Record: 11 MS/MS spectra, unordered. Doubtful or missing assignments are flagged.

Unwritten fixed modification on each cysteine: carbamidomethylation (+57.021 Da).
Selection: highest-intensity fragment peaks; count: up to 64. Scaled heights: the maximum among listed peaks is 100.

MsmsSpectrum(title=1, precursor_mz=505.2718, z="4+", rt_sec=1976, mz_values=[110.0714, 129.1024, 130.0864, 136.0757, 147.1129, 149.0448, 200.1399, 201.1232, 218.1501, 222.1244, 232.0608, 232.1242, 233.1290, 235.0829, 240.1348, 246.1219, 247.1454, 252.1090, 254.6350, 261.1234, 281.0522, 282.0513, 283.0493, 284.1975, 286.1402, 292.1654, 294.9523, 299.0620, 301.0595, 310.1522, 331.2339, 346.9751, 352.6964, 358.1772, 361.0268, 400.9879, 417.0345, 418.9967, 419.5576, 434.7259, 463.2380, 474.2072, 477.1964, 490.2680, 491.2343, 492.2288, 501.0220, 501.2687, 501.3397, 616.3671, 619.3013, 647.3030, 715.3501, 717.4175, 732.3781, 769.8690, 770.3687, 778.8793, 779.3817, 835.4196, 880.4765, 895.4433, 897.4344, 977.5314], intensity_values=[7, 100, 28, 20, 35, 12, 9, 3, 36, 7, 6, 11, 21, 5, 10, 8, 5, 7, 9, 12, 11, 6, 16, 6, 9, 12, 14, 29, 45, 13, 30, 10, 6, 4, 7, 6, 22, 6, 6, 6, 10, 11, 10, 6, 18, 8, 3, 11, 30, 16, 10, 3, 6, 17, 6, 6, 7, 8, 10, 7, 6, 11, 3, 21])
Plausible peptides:
  EKNHQLYKPYTN[Deamidated]GIIAK	0.99
Modified residues: deamidation on N12
Precursor error: -2.6 ppm
Protein match: Glycerol-3-phosphate acyltransferase 4 (GPAT4, Q86UL3)
Neutral mass: 2017.058 Da
Residues the ladder does not order: E1-K8, G13-I14
Fragment matches: 110.0714 = immonium H, 129.1024 = y1-H2O, 130.0864 = y1-NH3, 136.0757 = immonium Y, 147.1129 = y1, 200.1399 = y2-H2O, 201.1232 = y2-NH3, 218.1501 = y2, 233.1290 = internal-PY-CO, 240.1348 = b2-H2O, 246.1219 = b4-H2O 2+, 252.1090 = internal-NH, 261.1234 = internal-PY, 284.1975 = internal-GII, 286.1402 = internal-N[Deamidated]GI, 292.1654 = internal-YK, 310.1522 = b5-H2O 2+, 331.2339 = y3, 477.1964 = internal-PYTN[Deamidated], 490.2680 = internal-KPYT, 491.2343 = b4-H2O, 501.0220 = parent-NH3 4+, 501.3397 = y5, 616.3671 = y6, 619.3013 = b5-H2O, 647.3030 = internal-PYTN[Deamidated]GI, 717.4175 = y7, 732.3781 = b6-H2O, 778.8793 = b13-H2O 2+, 779.3817 = b13-H2O 2+ 13C, 835.4196 = b14-H2O 2+, 880.4765 = y8, 895.4433 = b7-H2O, 977.5314 = y9

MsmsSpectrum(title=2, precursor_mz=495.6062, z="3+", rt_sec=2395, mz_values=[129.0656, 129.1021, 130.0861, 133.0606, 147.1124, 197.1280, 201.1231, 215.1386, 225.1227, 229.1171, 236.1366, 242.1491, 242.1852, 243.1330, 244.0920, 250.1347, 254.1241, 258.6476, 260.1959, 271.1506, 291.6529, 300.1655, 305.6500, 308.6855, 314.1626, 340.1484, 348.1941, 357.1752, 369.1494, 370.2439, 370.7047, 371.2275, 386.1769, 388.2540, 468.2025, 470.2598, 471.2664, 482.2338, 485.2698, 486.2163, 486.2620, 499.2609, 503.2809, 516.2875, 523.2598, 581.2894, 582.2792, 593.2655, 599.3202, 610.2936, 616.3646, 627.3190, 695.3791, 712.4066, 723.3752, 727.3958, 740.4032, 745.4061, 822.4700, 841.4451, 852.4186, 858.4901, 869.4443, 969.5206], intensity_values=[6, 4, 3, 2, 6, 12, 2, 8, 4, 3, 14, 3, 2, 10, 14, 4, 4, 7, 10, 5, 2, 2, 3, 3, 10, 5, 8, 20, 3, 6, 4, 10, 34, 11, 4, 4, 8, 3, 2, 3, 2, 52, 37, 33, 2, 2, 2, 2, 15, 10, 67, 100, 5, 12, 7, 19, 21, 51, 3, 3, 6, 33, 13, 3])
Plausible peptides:
  NRDLQLEIDQLK	0.99
Modified residues: none
Precursor error: -1.8 ppm
Protein match: Caspase recruitment domain-containing protein 9 (CARD9, Q9H257)
Neutral mass: 1483.797 Da
Residues the ladder does not order: N1-R2
Fragment matches: 129.1021 = y1-H2O, 130.0861 = y1-NH3, 147.1124 = y1, 201.1231 = internal-DL-CO, 215.1386 = internal-LE-CO, 225.1227 = internal-LE-H2O, 229.1171 = internal-DL, 242.1491 = internal-LQ, 242.1852 = y2-H2O, 243.1330 = internal-LE, 244.0920 = internal-DQ, 250.1347 = b4 2+, 254.1241 = b2-NH3, 260.1959 = y2, 271.1506 = b2, 305.6500 = b5-NH3 2+, 308.6855 = y5 2+, 314.1626 = b5 2+, 357.1752 = internal-DLQ, 369.1494 = b3-NH3, 370.2439 = y3-H2O, 370.7047 = b6 2+, 371.2275 = y3-NH3, 386.1769 = b3, 388.2540 = y3, 470.2598 = internal-DLQL, 471.2664 = a4, 482.2338 = b4-NH3, 485.2698 = y4-H2O, 486.2163 = internal-EIDQ, 499.2609 = b4, 503.2809 = y4, 599.3202 = y10-NH3 2+, 610.2936 = b5-NH3, 616.3646 = y5, 627.3190 = b5, 712.4066 = a6, 723.3752 = b6-NH3, 727.3958 = y6-H2O, 740.4032 = b6, 745.4061 = y6, 841.4451 = a7, 852.4186 = b7-NH3, 858.4901 = y7, 869.4443 = b7, 969.5206 = y8-NH3

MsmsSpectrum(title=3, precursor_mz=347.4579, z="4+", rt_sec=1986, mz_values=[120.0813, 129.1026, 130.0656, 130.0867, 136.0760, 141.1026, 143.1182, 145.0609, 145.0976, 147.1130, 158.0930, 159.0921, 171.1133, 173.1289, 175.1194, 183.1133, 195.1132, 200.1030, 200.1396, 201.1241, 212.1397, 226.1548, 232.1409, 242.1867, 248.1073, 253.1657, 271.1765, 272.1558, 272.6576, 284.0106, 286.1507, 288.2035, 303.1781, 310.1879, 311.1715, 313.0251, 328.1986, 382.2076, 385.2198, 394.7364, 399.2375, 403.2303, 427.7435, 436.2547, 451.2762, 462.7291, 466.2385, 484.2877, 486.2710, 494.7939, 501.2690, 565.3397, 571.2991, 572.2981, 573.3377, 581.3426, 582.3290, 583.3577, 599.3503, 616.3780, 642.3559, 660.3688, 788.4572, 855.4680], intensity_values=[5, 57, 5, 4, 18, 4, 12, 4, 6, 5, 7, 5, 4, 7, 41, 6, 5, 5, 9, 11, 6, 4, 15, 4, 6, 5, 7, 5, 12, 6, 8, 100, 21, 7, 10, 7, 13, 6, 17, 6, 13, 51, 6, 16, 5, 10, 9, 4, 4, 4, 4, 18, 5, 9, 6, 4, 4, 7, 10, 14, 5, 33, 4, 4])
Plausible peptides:
  KAQASLKSGLDLR	0.99
Modified residues: none
Precursor error: +2.5 ppm
Protein match: MOB kinase activator 3C (MOB3C, Q70IA8)
Neutral mass: 1385.802 Da
Residues the ladder does not order: K1-A2
Fragment matches: 143.1182 = internal-GL-CO, 145.0609 = internal-SG, 158.0930 = y1-NH3, 171.1133 = internal-GL, 173.1289 = internal-SL-CO, 175.1194 = y1, 183.1133 = b2-NH3, 200.1030 = internal-AQ, 200.1396 = b2, 201.1241 = internal-SL, 242.1867 = internal-LK, 271.1765 = y2-NH3, 288.2035 = y2, 310.1879 = b3-H2O, 311.1715 = b3-NH3, 328.1986 = b3, 382.2076 = b4-NH3, 385.2198 = y3-H2O, 394.7364 = y7 2+, 399.2375 = b4, 403.2303 = y3, 427.7435 = b9-NH3 2+, 436.2547 = b9 2+, 451.2762 = y8 2+, 484.2877 = b10-NH3 2+, 486.2710 = b5, 494.7939 = y9 2+, 573.3377 = y5, 581.3426 = b6-H2O, 582.3290 = b6-NH3, 599.3503 = b6, 642.3559 = y6-H2O, 660.3688 = y6, 788.4572 = y7

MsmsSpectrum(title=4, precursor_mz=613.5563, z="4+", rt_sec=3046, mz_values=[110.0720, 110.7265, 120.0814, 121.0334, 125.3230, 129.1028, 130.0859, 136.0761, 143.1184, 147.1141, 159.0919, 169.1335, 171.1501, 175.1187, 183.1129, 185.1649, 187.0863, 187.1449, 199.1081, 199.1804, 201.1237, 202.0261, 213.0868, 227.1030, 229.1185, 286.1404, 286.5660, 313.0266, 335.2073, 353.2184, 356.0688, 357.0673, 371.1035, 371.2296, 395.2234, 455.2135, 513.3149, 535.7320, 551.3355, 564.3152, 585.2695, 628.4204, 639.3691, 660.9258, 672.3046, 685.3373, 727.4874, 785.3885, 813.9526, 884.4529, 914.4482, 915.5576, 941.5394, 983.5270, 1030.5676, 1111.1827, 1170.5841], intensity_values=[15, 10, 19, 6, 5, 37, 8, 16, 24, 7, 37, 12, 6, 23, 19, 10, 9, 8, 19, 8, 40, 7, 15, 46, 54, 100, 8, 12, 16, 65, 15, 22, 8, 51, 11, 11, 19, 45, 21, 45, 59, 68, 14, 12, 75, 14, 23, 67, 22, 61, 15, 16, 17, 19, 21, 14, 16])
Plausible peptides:
  LDGIPELDEHYWVVLSSHGER	0.90
Modified residues: none
Precursor error: +3.9 ppm
Protein match: Adhesion G-protein coupled receptor V1 (ADGRV1, Q8WXG9)
Neutral mass: 2450.196 Da
Residues the ladder does not order: L1-D2, I4-W12, S17-E20
Fragment matches: 110.0720 = immonium H, 136.0761 = immonium Y, 159.0919 = immonium W, 175.1187 = y1, 201.1237 = a2, 229.1185 = b2, 286.1404 = b3, 455.2135 = internal-PELD, 585.2695 = y5, 672.3046 = y6, 785.3885 = y7, 884.4529 = y8, 983.5270 = y9

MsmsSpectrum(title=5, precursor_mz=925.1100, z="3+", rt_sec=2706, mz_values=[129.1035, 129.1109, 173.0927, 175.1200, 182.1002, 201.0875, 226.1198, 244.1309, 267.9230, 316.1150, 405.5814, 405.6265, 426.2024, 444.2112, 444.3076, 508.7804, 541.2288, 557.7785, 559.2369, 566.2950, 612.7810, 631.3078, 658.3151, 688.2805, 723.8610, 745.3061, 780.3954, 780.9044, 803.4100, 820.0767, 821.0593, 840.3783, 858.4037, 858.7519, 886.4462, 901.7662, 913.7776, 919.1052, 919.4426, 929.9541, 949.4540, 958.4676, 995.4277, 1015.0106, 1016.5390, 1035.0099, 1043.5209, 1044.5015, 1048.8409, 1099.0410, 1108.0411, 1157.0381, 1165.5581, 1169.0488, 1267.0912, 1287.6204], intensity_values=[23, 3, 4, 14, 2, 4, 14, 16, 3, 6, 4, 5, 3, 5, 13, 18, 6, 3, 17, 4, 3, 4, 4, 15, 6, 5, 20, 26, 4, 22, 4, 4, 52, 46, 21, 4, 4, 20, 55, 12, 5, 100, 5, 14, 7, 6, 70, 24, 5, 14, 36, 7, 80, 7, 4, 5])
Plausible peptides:
  AEDKDEGIGSPDIWEDEKAEDLRR	0.99
Modified residues: none
Precursor error: +8.8 ppm
Protein match: Transcription factor AP-4 (TFAP4, Q01664)
Neutral mass: 2772.308 Da
Residues the ladder does not order: A1-E2, P11-D12, W14-E15, E17-D21, L22-R23
Fragment matches: 173.0927 = a2, 175.1200 = y1, 201.0875 = b2, 244.1309 = internal-DK, 316.1150 = b3, 426.2024 = b4-H2O, 444.2112 = b4, 444.3076 = y3, 508.7804 = y8 2+, 541.2288 = b5-H2O, 557.7785 = y9-NH3 2+, 559.2369 = b5, 566.2950 = y9 2+, 688.2805 = b6, 723.8610 = y11 2+, 745.3061 = b7, 780.3954 = y12 2+, 780.9044 = y12 2+ 13C, 820.0767 = y21 3+, 840.3783 = b8-H2O, 886.4462 = y14 2+, 919.1052 = parent-H2O 3+, 919.4426 = parent-NH3 3+, 929.9541 = y15 2+, 949.4540 = y16-H2O 2+, 958.4676 = y16 2+, 1015.0106 = y17 2+, 1035.0099 = y18-NH3 2+, 1043.5209 = y18 2+, 1099.0410 = y19-H2O 2+, 1108.0411 = y19 2+, 1157.0381 = y20-NH3 2+, 1165.5581 = y20 2+

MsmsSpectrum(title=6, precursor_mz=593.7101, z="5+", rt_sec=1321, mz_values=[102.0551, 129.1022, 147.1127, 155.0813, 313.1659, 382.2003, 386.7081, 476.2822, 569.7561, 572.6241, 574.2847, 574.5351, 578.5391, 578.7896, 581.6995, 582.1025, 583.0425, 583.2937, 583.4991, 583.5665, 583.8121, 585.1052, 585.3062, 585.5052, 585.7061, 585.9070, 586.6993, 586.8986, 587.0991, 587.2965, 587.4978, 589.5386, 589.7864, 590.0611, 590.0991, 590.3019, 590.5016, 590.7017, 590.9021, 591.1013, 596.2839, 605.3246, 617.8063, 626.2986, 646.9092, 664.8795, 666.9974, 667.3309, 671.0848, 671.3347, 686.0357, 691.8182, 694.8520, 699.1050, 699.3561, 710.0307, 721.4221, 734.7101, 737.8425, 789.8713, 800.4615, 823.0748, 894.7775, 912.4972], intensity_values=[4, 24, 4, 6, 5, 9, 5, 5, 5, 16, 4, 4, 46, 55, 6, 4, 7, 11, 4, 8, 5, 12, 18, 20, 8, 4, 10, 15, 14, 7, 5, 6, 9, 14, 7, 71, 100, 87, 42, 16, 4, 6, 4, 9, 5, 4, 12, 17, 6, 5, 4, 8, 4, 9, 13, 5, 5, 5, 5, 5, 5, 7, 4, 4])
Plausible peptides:
  [Carbamyl]-KLNVTEQEKIDKLMIEMDGTENKSK	0.45
  K[Carbamyl]LNVTEQEKIDKLMIEMDGTENKSK	0.45
Protein match: Alpha-enolase (ENO1, P06733)
Neutral mass: 2963.514 Da
Fragment matches (top candidate): 102.0551 = immonium E, 129.1022 = y1-H2O, 147.1127 = y1, 382.2003 = y7 2+, 476.2822 = y4, 569.7561 = y10 2+, 590.0991 = parent-H2O 5+, 590.3019 = parent-NH3 5+, 590.5016 = parent-NH3 5+ 13C, 590.7017 = parent-NH3 5+ 13C2, 590.9021 = parent-NH3 5+ 13C3, 605.3246 = y5, 626.2986 = y11 2+, 691.8182 = y12 2+, 734.7101 = b18 3+, 823.0748 = y21 3+

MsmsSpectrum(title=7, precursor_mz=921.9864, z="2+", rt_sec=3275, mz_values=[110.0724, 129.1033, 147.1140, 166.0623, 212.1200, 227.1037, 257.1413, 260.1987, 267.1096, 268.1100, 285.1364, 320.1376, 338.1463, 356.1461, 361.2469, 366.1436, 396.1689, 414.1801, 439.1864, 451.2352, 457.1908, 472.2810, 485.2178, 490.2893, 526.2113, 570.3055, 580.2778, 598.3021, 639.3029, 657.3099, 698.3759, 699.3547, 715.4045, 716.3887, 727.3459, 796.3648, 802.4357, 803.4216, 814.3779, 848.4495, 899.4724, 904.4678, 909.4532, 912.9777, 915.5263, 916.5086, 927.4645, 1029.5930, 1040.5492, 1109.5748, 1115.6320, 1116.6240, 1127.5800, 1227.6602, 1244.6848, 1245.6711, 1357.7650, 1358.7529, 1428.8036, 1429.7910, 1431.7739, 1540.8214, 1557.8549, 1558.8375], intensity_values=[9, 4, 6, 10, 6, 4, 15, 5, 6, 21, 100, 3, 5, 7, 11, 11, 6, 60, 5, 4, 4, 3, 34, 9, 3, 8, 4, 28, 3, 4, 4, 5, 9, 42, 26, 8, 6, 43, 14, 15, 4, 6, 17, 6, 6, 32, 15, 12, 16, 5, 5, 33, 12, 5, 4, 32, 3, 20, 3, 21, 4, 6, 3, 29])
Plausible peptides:
  FHEALESILSPQ[Deamidated]ETLK	0.99
Modified residues: deamidation on Q12
Precursor error: +9.3 ppm
Protein match: Mitochondrial genome maintenance exonuclease 1 (MGME1, Q9BQP7)
Neutral mass: 1841.958 Da
Residues the ladder does not order: P11-Q12
Fragment matches: 110.0724 = immonium H, 129.1033 = y1-H2O, 147.1140 = y1, 227.1037 = internal-PQ[Deamidated], 257.1413 = a2, 260.1987 = y2, 267.1096 = internal-HE, 285.1364 = b2, 320.1376 = internal-HEA-H2O, 338.1463 = internal-HEA, 356.1461 = internal-PQ[Deamidated]E, 361.2469 = y3, 396.1689 = b3-H2O, 414.1801 = b3, 451.2352 = internal-HEAL, 472.2810 = y4-H2O, 485.2178 = b4, 490.2893 = y4, 570.3055 = a5, 598.3021 = b5, 698.3759 = y6-H2O, 699.3547 = y6-NH3, 715.4045 = y13 2+, 716.3887 = y6, 727.3459 = b6, 796.3648 = b7-H2O, 803.4216 = y7, 814.3779 = b7, 848.4495 = y15 2+, 899.4724 = y8-NH3, 909.4532 = b8-H2O, 912.9777 = parent-H2O 2+, 916.5086 = y8, 927.4645 = b8, 1029.5930 = y9, 1040.5492 = b9, 1109.5748 = b10-H2O, 1116.6240 = y10, 1127.5800 = b10, 1227.6602 = y11-H2O, 1245.6711 = y11, 1358.7529 = y12, 1429.7910 = y13, 1540.8214 = y14-H2O, 1558.8375 = y14

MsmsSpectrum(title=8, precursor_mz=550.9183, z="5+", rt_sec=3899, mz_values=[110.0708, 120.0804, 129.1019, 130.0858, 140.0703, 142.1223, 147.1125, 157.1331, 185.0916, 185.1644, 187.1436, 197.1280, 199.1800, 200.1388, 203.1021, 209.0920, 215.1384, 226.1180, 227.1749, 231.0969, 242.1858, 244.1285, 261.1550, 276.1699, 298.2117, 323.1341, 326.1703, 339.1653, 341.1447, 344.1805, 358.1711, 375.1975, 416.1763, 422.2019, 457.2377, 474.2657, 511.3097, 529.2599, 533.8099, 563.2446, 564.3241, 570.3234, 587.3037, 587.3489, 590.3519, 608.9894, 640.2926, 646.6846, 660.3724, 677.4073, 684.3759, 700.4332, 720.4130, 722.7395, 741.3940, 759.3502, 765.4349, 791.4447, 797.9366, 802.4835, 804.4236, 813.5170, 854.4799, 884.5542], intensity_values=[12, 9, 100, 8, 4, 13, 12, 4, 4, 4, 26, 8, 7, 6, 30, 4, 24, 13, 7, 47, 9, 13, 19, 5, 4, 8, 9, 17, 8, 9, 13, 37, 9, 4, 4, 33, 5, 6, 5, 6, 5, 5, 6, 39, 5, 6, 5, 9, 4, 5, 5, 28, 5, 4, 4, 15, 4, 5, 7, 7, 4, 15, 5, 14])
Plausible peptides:
  ITEIKDGDFKNLKNLHALILVNNK	0.99
Modified residues: none
Precursor error: +2.2 ppm
Protein match: Decorin (DCN, P07585)
Neutral mass: 2749.555 Da
Residues the ladder does not order: I1-T2, D6-K10, N11-L15
Fragment matches: 110.0708 = immonium H, 120.0804 = immonium F, 129.1019 = y1-H2O, 130.0858 = y1-NH3, 147.1125 = y1, 187.1436 = a2, 197.1280 = b2-H2O, 199.1800 = internal-LI-CO, 203.1021 = internal-TE-CO, 215.1384 = b2, 227.1749 = internal-LI, 231.0969 = internal-TE, 242.1858 = internal-IK, 244.1285 = y2-NH3, 261.1550 = y2, 276.1699 = internal-FK, 298.2117 = internal-ALI, 326.1703 = b3-H2O, 344.1805 = b3, 358.1711 = y3-NH3, 375.1975 = y3, 416.1763 = internal-KDGD, 457.2377 = y4-NH3, 474.2657 = y4, 511.3097 = y9 2+, 570.3234 = y5-NH3, 587.3489 = y5, 646.6846 = b17 3+, 684.3759 = b18 3+, 700.4332 = y6, 722.7395 = y19 3+, 765.4349 = y20 3+, 802.4835 = y14 2+, 813.5170 = y7, 884.5542 = y8

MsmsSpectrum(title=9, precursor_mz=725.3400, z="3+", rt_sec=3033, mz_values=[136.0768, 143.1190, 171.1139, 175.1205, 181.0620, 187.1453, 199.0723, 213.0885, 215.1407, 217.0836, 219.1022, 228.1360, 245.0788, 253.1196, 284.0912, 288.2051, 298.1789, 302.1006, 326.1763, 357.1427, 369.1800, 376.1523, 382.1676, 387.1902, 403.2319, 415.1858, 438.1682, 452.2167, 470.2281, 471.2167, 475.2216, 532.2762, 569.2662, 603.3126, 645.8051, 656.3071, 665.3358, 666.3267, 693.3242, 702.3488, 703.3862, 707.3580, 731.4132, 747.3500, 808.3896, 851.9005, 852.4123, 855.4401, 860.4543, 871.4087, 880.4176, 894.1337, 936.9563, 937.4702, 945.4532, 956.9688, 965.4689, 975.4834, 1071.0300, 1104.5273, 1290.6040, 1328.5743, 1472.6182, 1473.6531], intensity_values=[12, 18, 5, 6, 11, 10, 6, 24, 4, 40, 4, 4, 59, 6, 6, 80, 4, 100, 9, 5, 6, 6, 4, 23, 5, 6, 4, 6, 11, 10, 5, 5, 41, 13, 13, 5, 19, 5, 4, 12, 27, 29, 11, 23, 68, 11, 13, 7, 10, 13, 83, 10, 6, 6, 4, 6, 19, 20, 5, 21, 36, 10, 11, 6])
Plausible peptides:
  DEGIGSPDIWEDEKAEDLR	0.99
Modified residues: none
Precursor error: +7.8 ppm
Protein match: Transcription factor AP-4 (TFAP4, Q01664)
Neutral mass: 2172.998 Da
Residues the ladder does not order: D1-E2, P7-D8
Fragment matches: 143.1190 = internal-GI-CO, 171.1139 = internal-GI, 175.1205 = y1, 213.0885 = internal-PD, 217.0836 = a2, 228.1360 = internal-GIG, 245.0788 = b2, 284.0912 = b3-H2O, 288.2051 = y2, 302.1006 = b3, 326.1763 = internal-PDI, 357.1427 = internal-GSPD, 387.1902 = a4, 403.2319 = y3, 415.1858 = b4, 532.2762 = y4, 603.3126 = y5, 645.8051 = y10 2+, 702.3488 = y11 2+, 731.4132 = y6, 808.3896 = y13 2+, 851.9005 = y14 2+, 860.4543 = y7, 871.4087 = y15-H2O 2+, 880.4176 = y15 2+, 936.9563 = y16 2+, 965.4689 = y17 2+, 975.4834 = y8, 1104.5273 = y9, 1290.6040 = y10

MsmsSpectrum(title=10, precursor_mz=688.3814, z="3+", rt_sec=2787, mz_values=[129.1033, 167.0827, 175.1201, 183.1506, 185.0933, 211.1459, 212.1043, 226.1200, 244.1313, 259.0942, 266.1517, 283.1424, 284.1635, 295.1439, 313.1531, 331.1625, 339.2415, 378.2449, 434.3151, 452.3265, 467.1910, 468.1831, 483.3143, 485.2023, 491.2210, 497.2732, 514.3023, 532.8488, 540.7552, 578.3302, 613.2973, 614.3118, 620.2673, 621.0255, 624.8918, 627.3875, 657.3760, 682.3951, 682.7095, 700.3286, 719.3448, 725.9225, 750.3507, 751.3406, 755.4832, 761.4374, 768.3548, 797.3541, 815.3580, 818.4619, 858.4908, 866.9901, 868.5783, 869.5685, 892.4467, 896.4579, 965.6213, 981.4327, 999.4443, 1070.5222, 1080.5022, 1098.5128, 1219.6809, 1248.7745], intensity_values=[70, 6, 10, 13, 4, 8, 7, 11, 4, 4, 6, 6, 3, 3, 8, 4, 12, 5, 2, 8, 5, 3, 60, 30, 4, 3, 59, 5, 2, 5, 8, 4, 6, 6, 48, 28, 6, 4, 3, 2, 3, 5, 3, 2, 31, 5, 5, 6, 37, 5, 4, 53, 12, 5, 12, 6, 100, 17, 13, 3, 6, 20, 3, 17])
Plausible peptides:
  SDKPNASDPSVPLKIPLQ[Deamidated]R	0.99
Modified residues: deamidation on Q18
Precursor error: +8.0 ppm
Protein match: Mitochondrial genome maintenance exonuclease 1 (MGME1, Q9BQP7)
Neutral mass: 2062.122 Da
Residues the ladder does not order: S1-D2, P9-S10, P12-L13, P16-Q18
Fragment matches: 167.0827 = internal-PS-H2O, 175.1201 = y1, 183.1506 = internal-PL-CO, 185.0933 = internal-PS, 211.1459 = internal-PL, 212.1043 = internal-PN, 244.1313 = internal-DK, 266.1517 = internal-PSV-H2O, 283.1424 = internal-PNA, 284.1635 = internal-PSV, 313.1531 = b3-H2O, 331.1625 = b3, 339.2415 = internal-PLK, 378.2449 = y6 2+, 452.3265 = internal-PLKI, 483.3143 = y8 2+, 485.2023 = internal-PNASD, 491.2210 = b10-H2O 2+, 497.2732 = y4-NH3, 514.3023 = y4, 532.8488 = y9 2+, 540.7552 = b11-H2O 2+, 578.3302 = y16 3+, 613.2973 = b6, 621.0255 = y17 3+, 624.8918 = y11 2+, 627.3875 = y5, 682.7095 = parent-NH3 3+, 700.3286 = b7, 725.9225 = y13 2+, 755.4832 = y6, 761.4374 = y14 2+, 797.3541 = b8-H2O, 815.3580 = b8, 818.4619 = y15 2+, 866.9901 = y16 2+, 965.6213 = y8, 981.4327 = b10-H2O, 999.4443 = b10, 1070.5222 = a11, 1080.5022 = b11-H2O, 1098.5128 = b11, 1248.7745 = y11

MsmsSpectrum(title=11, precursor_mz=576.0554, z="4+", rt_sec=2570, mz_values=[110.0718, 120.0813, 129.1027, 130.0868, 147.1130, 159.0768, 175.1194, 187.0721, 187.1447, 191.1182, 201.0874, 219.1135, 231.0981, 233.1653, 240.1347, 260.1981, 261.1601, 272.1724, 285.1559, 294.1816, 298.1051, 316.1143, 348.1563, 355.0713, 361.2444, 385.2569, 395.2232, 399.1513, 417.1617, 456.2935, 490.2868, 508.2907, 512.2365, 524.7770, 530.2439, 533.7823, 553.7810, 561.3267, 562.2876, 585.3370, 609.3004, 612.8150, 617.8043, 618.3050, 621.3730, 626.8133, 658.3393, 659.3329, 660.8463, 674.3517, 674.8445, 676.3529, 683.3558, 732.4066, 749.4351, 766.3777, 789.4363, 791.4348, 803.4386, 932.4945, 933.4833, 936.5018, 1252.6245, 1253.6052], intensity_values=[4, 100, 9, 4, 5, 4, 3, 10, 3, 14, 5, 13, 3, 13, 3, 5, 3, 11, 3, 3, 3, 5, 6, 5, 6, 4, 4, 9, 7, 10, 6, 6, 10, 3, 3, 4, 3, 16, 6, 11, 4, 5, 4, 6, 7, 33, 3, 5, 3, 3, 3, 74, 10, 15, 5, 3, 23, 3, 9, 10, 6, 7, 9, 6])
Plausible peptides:
  KELHLQSTEGEIFLN[Deamidated]AETIK	0.99
Modified residues: deamidation on N15
Precursor error: +1.1 ppm
Protein match: Zeta-sarcoglycan (SGCZ, Q96LD1)
Neutral mass: 2300.192 Da
Residues the ladder does not order: K1-H4, S7-E9
Fragment matches: 110.0718 = immonium H, 120.0813 = immonium F, 129.1027 = y1-H2O, 130.0868 = y1-NH3, 147.1130 = y1, 159.0768 = internal-EG-CO, 187.0721 = internal-EG, 201.0874 = internal-AE, 231.0981 = internal-TE, 233.1653 = internal-IF-CO, 240.1347 = b2-H2O, 260.1981 = y2, 261.1601 = internal-IF, 298.1051 = internal-EGE-H2O, 316.1143 = internal-EGE, 361.2444 = y3, 395.2232 = y7 2+, 417.1617 = internal-TEGE, 490.2868 = y4, 508.2907 = b4, 524.7770 = b9-H2O 2+, 533.7823 = b9 2+, 553.7810 = b10-NH3 2+, 561.3267 = y5, 562.2876 = b10 2+, 617.8043 = b11-H2O 2+, 618.3050 = b11-NH3 2+, 621.3730 = b5, 626.8133 = b11 2+, 658.3393 = y6-H2O, 659.3329 = y6-NH3, 674.3517 = b12-H2O 2+, 674.8445 = b12-NH3 2+, 676.3529 = y6, 683.3558 = b12 2+, 732.4066 = b6-NH3, 749.4351 = b6, 789.4363 = y7, 936.5018 = y8, 1252.6245 = b11

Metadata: Source species: Homo sapiens. The sample was digested using trypsin. Method used for fragmentation: HCD.